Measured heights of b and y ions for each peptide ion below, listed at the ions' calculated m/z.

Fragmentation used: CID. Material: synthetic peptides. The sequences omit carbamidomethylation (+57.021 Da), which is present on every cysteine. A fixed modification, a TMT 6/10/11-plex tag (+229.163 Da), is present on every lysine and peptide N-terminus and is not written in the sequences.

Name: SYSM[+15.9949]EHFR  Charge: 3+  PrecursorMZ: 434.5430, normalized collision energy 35
175.12 | 20 y1; 230.13 | 40 y3^2; 322.19 | 60 y2; 459.25 | 100 y3
480.27 | 20 b2; 490.72 | 20 b6^2; 564.26 | 40 b7^2; 567.30 | 20 b3
588.29 | 40 y4

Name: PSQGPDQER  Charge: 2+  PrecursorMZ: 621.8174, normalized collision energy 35
175.12 | 2 y1; 414.26 | 17 b2; 415.19 | 7 y7^2; 432.22 | 77 y3
542.31 | 18 b3; 547.25 | 4 y4; 599.34 | 26 b4; 644.30 | 5 y5
696.39 | 3 b5; 701.32 | 15 y6; 811.41 | 100 b6; 829.38 | 4 y7
916.41 | 5 y8; 939.47 | 10 b7; 1068.52 | 21 b8

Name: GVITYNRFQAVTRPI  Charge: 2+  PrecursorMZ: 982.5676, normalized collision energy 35
287.19 | 3 b1; 385.26 | 2 y3; 386.26 | 13 b2; 486.30 | 3 y4
499.34 | 10 b3; 517.30 | 2 b7^2; 544.32 | 1 y9^2; 585.37 | 4 y5
590.84 | 2 b8^2; 600.39 | 8 b4; 601.34 | 2 y10^2; 654.87 | 5 b9^2
656.41 | 5 y6; 682.88 | 4 y11^2; 690.39 | 10 b10^2; 733.40 | 2 y12^2
739.92 | 17 b11^2; 763.46 | 6 b5; 784.47 | 4 y7; 789.94 | 17 y13^2
790.44 | 10 b12^2; 839.48 | 23 y14^2; 868.49 | 100 b13^2; 877.50 | 24 b6
931.54 | 11 y8; 1033.60 | 5 b7; 1087.64 | 3 y9; 1180.67 | 2 b8
1201.68 | 1 y10; 1308.73 | 6 b9; 1379.76 | 3 b10; 1478.83 | 7 b11
1578.88 | 1 y13; 1579.88 | 5 b12

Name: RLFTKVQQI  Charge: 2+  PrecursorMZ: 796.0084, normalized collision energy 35
386.27 | 9 b1; 473.30 | 1 y6^2; 499.36 | 2 b2; 552.87 | 21 b5^2
602.40 | 20 b6^2; 603.38 | 12 y8^2; 646.42 | 6 b3; 666.43 | 61 b7^2
730.46 | 100 b8^2; 747.47 | 9 b4; 844.55 | 7 y5; 945.59 | 9 y6
1092.66 | 11 y7; 1104.73 | 2 b5; 1203.80 | 11 b6; 1205.75 | 19 y8
1331.86 | 6 b7

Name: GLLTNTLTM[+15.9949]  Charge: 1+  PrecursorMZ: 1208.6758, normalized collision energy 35
400.28 | 7 b2; 513.36 | 16 b3; 614.41 | 16 b4; 728.45 | 27 b5
809.41 | 1 y7; 829.50 | 46 b6; 942.58 | 93 b7; 1043.63 | 100 b8

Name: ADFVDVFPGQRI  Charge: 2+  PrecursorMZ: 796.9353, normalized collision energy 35
301.21 | 6 b1; 416.26 | 26 y3; 466.25 | 3 y8^2; 473.28 | 6 y4
563.30 | 11 b3; 570.34 | 17 y5; 646.84 | 6 y11^2; 662.37 | 14 b4
717.40 | 31 y6; 731.39 | 100 b11^2; 777.40 | 89 b5; 816.47 | 83 y7
876.47 | 23 b6; 931.50 | 14 y8; 1023.53 | 29 b7; 1030.57 | 3 y9
1177.64 | 23 y10; 1292.66 | 6 y11

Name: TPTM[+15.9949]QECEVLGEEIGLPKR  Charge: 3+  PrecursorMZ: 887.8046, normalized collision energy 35
331.22 | 33 b1; 456.81 | 33 y6^2; 521.33 | 17 y7^2; 614.37 | 17 y9^2
629.43 | 50 y3; 670.91 | 17 y10^2; 720.44 | 17 y11^2; 799.54 | 33 y5
864.98 | 33 y13^2; 912.62 | 17 y6; 1166.10 | 100 y18^2; 1222.53 | 33 b8
1227.73 | 33 y9

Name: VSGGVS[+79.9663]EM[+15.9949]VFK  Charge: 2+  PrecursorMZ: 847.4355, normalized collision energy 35
329.24 | 34 b1; 376.28 | 100 y1; 416.27 | 20 b2; 473.29 | 30 b3
523.34 | 73 y2; 530.31 | 16 b4; 533.25 | 2 y6^2; 582.78 | 7 y7^2
622.41 | 18 y3; 629.38 | 39 b5; 639.80 | 5 y9^2; 683.32 | 16 y10^2
769.45 | 95 y4; 898.49 | 57 y5; 925.42 | 23 b7; 1065.49 | 23 y6
1072.46 | 11 b8; 1164.56 | 7 y7; 1171.53 | 48 b9; 1221.58 | 34 y8
1278.60 | 14 y9; 1318.60 | 39 b10; 1365.63 | 32 y10

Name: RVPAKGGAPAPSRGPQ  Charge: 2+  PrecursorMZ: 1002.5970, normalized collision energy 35
386.27 | 20 b1; 405.22 | 2 y8^2; 440.74 | 6 y9^2; 457.25 | 10 y4
469.25 | 2 y10^2; 485.34 | 9 b2; 544.28 | 2 y5; 598.39 | 16 b8^2
641.34 | 17 y6; 646.91 | 4 b9^2; 653.43 | 14 b4; 676.39 | 1 y12^2
682.43 | 22 b10^2; 730.96 | 7 b11^2; 760.43 | 40 y14^2; 774.47 | 15 b12^2
809.43 | 30 y8; 852.53 | 100 b13^2; 880.46 | 60 y9; 881.04 | 19 b14^2
929.56 | 85 b15^2; 937.48 | 11 y10; 994.51 | 12 y11; 1010.69 | 2 b5
1124.73 | 19 b7; 1195.77 | 30 b8; 1363.86 | 23 b10; 1519.85 | 54 y14
1547.94 | 2 b12; 1618.92 | 6 y15; 1761.06 | 4 b14